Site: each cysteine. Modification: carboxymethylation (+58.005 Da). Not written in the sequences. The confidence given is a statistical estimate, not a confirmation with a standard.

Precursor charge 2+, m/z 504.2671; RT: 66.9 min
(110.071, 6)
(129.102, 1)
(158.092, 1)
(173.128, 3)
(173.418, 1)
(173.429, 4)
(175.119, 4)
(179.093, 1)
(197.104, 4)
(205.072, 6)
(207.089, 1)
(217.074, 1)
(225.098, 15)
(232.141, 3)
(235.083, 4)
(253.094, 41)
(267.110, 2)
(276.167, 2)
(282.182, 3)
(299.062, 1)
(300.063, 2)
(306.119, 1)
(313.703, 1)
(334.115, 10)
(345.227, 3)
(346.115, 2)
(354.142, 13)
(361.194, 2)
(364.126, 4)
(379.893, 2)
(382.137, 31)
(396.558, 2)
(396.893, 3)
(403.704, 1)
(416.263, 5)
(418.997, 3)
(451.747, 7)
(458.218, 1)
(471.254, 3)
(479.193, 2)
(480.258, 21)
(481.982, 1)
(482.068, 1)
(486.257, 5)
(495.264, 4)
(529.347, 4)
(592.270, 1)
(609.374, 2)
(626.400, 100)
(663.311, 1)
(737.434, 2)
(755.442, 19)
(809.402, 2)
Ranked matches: {"S[+27.9949]HEPLALGR": "low, 45%", "[+27.9949]-SHEPLALGR": "low, 40%"}
Same sequence; the site is what is uncertain.
Protein: Basement membrane-specific heparan sulfate proteoglycan core protein (Hspg2, Q05793)
Protein's organism: Mus musculus
Measured neutral mass: 1006.520 Da
Explained peaks (best match): 175.119 y1, 232.141 y2, 345.227 y3, 416.263 y4, 529.347 y5, 626.400 y6, 313.703 y6^2, 755.442 y7, 253.094 b2, 382.137 b3, 479.193 b4, 592.270 b5, 663.311 b6, 158.092 y1-NH3, 609.374 y6-NH3, 737.434 y7-H2O, 235.083 b2-H2O, 364.126 b3-H2O, 225.098 a2, 354.142 a3, 495.264 prec-H2O^2, 267.110 internal-HE, 282.182 internal-PLA, 110.071 imm. H

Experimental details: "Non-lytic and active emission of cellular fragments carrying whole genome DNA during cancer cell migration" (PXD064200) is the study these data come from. Sampled organism(s): Mus musculus. Enzyme used for proteolysis: trypsin. Instrument used: Orbitrap Fusion.